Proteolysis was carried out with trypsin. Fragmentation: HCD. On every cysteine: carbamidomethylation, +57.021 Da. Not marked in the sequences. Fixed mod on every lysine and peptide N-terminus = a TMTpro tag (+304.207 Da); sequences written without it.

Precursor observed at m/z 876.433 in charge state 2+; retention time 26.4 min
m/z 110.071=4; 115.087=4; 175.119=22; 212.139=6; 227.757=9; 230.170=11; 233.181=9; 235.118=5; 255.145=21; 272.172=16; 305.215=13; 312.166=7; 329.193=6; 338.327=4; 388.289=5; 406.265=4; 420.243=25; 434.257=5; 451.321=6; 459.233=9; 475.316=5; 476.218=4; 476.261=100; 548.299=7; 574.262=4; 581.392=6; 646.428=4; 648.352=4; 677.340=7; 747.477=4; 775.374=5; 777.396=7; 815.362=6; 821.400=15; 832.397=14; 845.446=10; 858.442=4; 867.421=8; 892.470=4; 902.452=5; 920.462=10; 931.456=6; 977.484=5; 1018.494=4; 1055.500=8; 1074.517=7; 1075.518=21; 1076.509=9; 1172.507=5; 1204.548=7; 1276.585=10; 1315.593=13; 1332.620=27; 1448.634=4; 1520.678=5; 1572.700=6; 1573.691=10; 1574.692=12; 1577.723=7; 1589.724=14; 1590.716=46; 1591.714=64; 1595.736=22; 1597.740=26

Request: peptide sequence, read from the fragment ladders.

The precursor ion (m/z 876.433, charge 2+) has a neutral mass of 1750.851 Da.

The y-ion series, read from the C-terminus, with a start of 19.018 (water plus a proton):
y1 175.119: +156.101 = R
y2 272.172: +97.053 = P
y3 329.193: +57.021 = G
y4 476.261: +147.068 = F
y ion 775.374: +299.113 = a gap, not read here
y ion 832.397: +57.023 = G
y ion 931.456: +99.059 = V
y ion 1018.494: +87.038 = S
y ion 1075.518: +57.024 = G
y ion 1204.548: +129.030 = E
y ion 1332.620: +128.072 = Q
Remaining mass between the last y ion and MH+: 419.24 = D with the terminal +304.21

b ions in order from the N-terminus, measured from a proton (1.007):
b1 420.243: +419.236 = D with the terminal +304.21
b2 548.299: +128.056 = Q
b3 677.340: +129.041 = E
b5 821.400: +144.060 = a gap, perhaps G + S
b6 920.462: +99.062 = V
b7 977.484: +57.022 = G
b ion 1276.585: +299.101 = a gap, not read here
b ion 1577.723: +301.138 = a gap, not read here
Last b ion to whole peptide (MH+, less water): 156.13 = R

These steps get as far as DQEGSVG[299.101 Da]FGPR, leaving the gaps open.

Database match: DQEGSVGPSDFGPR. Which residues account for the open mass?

Gap 299.101 -> PSD (299.112)
The peptide's calculated mass is 1750.845 Da.

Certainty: confident
Marked peaks: y1 = 175.119 | y2-17 = 255.145 | y2 = 272.172 | cleaved tag = 305.215 | y3-17 = 312.166 | y3 = 329.193 | b1 = 420.243 | y4-17 = 459.233 | y4 = 476.261 | b2 = 548.299 | y5-17 = 574.262 | b3 = 677.340 | y7 = 775.374 | y8-17 = 815.362 | b5 = 821.400 | y8 = 832.397 | precursor-18(2+) = 867.421 | a6 = 892.470 | b6-18 = 902.452 | b6 = 920.462 | y9 = 931.456 | b7 = 977.484 | y10 = 1018.494 | y11 = 1075.518 | y12 = 1204.548 | b10 = 1276.585 | y13-17 = 1315.593 | y13 = 1332.620 | b13 = 1577.723